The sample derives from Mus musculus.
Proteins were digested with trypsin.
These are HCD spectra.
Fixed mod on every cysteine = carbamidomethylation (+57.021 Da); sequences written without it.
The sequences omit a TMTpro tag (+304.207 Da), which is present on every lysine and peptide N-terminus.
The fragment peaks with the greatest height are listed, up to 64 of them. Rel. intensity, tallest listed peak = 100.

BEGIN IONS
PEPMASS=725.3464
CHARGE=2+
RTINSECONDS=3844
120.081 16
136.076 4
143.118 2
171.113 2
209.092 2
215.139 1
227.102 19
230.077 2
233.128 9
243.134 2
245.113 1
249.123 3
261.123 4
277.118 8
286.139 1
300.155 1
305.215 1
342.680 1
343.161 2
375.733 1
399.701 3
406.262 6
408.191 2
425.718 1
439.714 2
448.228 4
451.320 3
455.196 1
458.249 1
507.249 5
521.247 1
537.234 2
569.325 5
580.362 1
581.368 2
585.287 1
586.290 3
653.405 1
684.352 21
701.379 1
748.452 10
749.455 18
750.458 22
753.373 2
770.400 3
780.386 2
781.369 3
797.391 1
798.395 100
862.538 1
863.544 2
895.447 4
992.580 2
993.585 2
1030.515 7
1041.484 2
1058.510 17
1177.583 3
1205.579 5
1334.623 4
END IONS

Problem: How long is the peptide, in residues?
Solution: The peptide has 9 residues.

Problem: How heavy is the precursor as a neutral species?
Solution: Take the m/z, subtract 1.00728, multiply what remains by 2, and you get 1448.678 Da.

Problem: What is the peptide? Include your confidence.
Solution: TYDNPYFEP
Chance of being right: 0.99
Could also be: none found

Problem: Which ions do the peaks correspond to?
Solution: immonium F (120.08), immonium Y (136.08), y2-H2O (227.10), DN internal (230.08), PY-CO internal (233.13), y2 (245.11), FE-CO internal (249.12), PY internal (261.12), FE internal (277.12), whole tag (305.22), b1 (406.26), PYF internal (408.19), y4-H2O (537.23), b2 (569.33), b3 (684.35), a4 (770.40), b4-H2O (780.39), b4-NH3 (781.37), b4 (798.40), b5 (895.45), a6 (1030.52), b6-NH3 (1041.48), b6 (1058.51), a7 (1177.58), b7 (1205.58), b8 (1334.62)

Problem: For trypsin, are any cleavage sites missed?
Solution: No site was missed.

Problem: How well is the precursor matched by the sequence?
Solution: The deviation from the calculated m/z of 725.3465 is -0.1 ppm.